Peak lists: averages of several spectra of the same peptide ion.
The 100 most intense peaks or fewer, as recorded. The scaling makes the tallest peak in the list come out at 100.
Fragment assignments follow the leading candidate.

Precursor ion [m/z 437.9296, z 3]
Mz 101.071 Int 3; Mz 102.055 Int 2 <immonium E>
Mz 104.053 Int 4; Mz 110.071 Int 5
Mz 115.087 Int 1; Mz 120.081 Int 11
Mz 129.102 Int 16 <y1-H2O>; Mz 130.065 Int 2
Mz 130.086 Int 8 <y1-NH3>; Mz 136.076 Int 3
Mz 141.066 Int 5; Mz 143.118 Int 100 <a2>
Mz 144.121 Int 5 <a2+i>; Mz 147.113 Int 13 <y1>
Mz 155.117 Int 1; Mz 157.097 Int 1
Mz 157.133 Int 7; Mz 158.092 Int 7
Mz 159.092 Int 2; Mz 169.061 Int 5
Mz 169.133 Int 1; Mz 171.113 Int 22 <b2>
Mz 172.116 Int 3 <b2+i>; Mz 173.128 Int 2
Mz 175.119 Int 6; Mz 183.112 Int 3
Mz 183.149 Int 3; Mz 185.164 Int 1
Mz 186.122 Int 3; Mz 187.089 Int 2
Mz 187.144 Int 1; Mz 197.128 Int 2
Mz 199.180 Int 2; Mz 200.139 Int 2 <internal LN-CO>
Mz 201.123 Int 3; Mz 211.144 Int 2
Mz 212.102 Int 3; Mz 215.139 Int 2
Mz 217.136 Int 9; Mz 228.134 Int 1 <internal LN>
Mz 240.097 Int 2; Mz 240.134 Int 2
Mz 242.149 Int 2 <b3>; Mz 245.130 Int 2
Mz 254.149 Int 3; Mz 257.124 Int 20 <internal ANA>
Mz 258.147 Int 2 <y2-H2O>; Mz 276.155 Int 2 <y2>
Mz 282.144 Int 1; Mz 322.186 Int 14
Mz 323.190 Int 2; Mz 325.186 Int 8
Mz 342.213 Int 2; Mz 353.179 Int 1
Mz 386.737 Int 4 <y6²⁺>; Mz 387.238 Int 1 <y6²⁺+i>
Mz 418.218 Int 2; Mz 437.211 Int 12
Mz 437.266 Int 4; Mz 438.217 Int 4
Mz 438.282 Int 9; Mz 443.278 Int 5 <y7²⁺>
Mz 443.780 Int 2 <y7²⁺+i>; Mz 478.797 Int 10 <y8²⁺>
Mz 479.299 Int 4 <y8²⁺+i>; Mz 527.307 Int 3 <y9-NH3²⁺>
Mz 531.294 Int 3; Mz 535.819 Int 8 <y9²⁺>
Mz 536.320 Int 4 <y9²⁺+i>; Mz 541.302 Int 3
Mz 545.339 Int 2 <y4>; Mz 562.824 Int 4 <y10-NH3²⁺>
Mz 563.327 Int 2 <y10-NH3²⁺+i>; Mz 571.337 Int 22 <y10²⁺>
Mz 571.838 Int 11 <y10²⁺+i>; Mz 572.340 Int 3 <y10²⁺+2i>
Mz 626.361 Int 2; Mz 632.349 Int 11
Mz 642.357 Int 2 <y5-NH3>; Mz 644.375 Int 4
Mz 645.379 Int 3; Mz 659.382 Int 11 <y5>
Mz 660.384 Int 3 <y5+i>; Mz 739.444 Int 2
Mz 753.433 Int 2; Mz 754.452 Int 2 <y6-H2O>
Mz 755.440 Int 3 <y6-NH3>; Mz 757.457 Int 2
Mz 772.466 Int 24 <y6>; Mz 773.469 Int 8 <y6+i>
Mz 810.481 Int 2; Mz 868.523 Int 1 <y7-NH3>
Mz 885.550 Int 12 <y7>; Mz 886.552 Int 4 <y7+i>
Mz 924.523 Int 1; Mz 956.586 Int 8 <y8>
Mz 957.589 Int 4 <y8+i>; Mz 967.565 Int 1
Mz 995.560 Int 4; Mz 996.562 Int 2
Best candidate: GIANALLNRLEK
Certainty: 0.99
PTMs: none
Molecular formula: C57H102N18O17
Monoisotopic mass: 1310.7670 Da
Intensity explained: 63%
Taxon: Escherichia coli

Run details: The biological source of the sample is Escherichia coli. Precursor fragmentation: HCD.